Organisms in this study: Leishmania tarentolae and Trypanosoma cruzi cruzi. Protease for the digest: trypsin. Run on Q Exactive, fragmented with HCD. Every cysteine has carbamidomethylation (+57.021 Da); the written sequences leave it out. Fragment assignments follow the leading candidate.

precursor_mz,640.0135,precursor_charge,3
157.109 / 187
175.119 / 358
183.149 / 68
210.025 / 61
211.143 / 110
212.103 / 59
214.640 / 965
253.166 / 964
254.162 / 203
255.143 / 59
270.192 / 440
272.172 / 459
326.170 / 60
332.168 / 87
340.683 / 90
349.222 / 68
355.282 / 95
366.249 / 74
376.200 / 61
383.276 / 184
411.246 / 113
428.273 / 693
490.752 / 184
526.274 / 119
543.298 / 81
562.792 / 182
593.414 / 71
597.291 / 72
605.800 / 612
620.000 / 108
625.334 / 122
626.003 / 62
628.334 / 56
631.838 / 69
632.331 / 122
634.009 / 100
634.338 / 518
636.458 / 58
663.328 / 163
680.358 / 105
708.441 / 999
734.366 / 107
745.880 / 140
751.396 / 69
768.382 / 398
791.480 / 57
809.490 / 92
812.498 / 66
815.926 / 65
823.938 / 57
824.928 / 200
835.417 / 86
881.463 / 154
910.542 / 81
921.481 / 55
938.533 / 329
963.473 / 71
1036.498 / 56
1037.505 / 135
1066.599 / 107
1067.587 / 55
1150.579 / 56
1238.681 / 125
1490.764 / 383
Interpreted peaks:
m/z 175.119: y1 +R
m/z 272.172: y2 +P
m/z 428.273: y3 +R
m/z 214.640: y3²⁺
m/z 543.298: y4 +D
m/z 680.358: y5 +H
m/z 340.683: y5²⁺
m/z 751.396: y6 +A
m/z 376.200: y6²⁺
m/z 490.752: y8²⁺ +QT
m/z 605.800: y10²⁺ +TE
m/z 768.382: y13²⁺ +PLD
m/z 824.928: y14²⁺ +I
m/z 270.192: b2 +LR
m/z 383.276: b3 +I
m/z 593.414: b5 +PL
m/z 708.441: b6 +D
m/z 809.490: b7 +T
m/z 938.533: b8 +E
m/z 1066.599: b9 +Q
m/z 1238.681: b11 +TA
m/z 1490.764: b13 +HD
m/z 745.880: b13²⁺
m/z 823.938: b14²⁺ +R
m/z 157.109: y1-H2O
m/z 254.162: y2-H2O
m/z 255.143: y2-NH3
m/z 411.246: y3-NH3
m/z 526.274: y4-NH3
m/z 663.328: y5-NH3
m/z 332.168: y5-NH3²⁺
m/z 734.366: y6-NH3
m/z 835.417: y7-NH3
m/z 963.473: y8-NH3
m/z 597.291: y10-NH3²⁺
m/z 815.926: y14-H2O²⁺
m/z 253.166: b2-NH3
m/z 366.249: b3-NH3
m/z 791.480: b7-H2O
m/z 355.282: a3
m/z 910.542: a8
m/z 634.009: precursor-H2O³⁺
m/z 634.338: precursor-NH3³⁺
m/z 183.149: internal-IP-CO
m/z 211.143: internal-IP
m/z 326.170: internal-PLD
Possible identities:
#1 LRIPLDTEQTAHDRPR (confidence 0.98)
Modified residues: none
Elemental formula: C81H136N28O26
Monoisotopic mass: 1917.0181 Da
Matched intensity: 87%
Protein match: Uncharacterized protein (LtaPh_3021500, A0A640KTF1)
Stretches of unproven order: L1-R2, P4-L5